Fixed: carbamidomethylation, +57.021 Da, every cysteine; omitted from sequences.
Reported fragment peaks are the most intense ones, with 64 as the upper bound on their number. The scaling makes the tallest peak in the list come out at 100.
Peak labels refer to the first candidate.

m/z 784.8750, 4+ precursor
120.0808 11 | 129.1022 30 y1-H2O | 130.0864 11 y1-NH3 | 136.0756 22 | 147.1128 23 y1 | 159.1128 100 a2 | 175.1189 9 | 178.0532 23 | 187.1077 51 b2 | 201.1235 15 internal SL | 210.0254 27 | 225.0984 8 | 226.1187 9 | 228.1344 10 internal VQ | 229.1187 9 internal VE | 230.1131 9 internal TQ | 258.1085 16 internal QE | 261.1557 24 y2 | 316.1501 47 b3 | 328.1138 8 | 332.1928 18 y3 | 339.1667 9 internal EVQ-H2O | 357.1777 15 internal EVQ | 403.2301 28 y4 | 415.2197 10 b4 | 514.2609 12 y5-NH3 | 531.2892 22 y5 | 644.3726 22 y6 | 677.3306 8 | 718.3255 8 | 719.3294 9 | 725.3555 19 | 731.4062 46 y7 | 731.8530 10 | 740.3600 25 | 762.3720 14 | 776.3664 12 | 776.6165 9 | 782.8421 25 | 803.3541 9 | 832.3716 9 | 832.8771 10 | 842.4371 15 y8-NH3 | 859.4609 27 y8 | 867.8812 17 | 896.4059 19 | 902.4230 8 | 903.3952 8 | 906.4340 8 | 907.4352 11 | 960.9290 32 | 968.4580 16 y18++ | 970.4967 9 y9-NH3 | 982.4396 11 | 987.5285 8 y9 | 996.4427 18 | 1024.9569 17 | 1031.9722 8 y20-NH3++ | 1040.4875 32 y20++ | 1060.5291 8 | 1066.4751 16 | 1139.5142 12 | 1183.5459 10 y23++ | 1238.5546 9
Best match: SVEVQEVGTQGSPVEVQEAGTQQSLQAANK and a calcium ion in place of two protons (+37.947 Da), position not fixed by the fragments
Match probability: 90%
Taxon: Homo sapiens; Neutral mass: 3135.471 Da

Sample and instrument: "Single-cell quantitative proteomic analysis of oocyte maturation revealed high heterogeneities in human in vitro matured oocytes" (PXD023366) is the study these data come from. Taxon: Homo sapiens. Single oocytes lysed in RapiGest, reduced with DTT, alkylated with iodoacetamide, digested with trypsin, desalted on StageTips; label-free LC-MS/MS on a Q Exactive HF. The sample: material: oocyte (single cell); time: metaphase II; treatment: in vitro maturation. Proteins were digested with trypsin. These are HCD spectra acquired on Q Exactive HF.